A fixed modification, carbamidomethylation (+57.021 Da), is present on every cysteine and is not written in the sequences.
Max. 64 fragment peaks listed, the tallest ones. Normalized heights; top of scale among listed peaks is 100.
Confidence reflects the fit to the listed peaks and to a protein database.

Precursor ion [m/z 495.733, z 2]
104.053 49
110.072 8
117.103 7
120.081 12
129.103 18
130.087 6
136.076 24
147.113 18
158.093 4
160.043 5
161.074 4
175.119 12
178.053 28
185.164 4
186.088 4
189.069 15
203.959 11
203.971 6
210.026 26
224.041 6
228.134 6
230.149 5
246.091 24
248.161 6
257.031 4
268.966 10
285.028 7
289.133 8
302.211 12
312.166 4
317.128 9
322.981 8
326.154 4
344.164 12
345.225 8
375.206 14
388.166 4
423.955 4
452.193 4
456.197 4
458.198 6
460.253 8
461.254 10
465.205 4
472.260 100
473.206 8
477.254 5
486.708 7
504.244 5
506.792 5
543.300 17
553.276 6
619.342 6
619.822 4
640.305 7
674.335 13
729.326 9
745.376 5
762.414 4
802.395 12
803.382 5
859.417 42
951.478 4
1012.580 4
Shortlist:
* MGGAMAPPMK, 99%
Chemical formula: C41H71N11O11S3
Intensity explained: 50%
Bonds covered: 8 of 9
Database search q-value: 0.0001
Protein match: Chromodomain-helicase-DNA-binding protein 7 (CHD7, Q9P2D1)
Protein positions: 2658-2667
Residues the ladder does not order: P8-M9
Matched peaks: {"147.11": "y1", "375.21": "y3", "472.26": "y4", "543.30": "y5", "674.34": "y6", "745.38": "y7", "802.40": "y8", "859.42": "y9", "189.07": "b2", "246.09": "b3", "317.13": "b4", "129.10": "y1-H2O", "130.09": "y1-NH3", "161.07": "a2", "289.13": "a4", "186.09": "internal GGA", "326.15": "internal PPM", "104.05": "imm M"}

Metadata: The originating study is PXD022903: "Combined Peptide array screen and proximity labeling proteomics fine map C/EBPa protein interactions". The sample analysed here came from Homo sapiens. Conditions of this sample: strain: NB4; material: cells; extract: neutravidin pulldown of biotinylated proteins; method: BioID, label-free DDA, Q Exactive HF-X. The digesting enzyme was trypsin. Fragmentation used: HCD.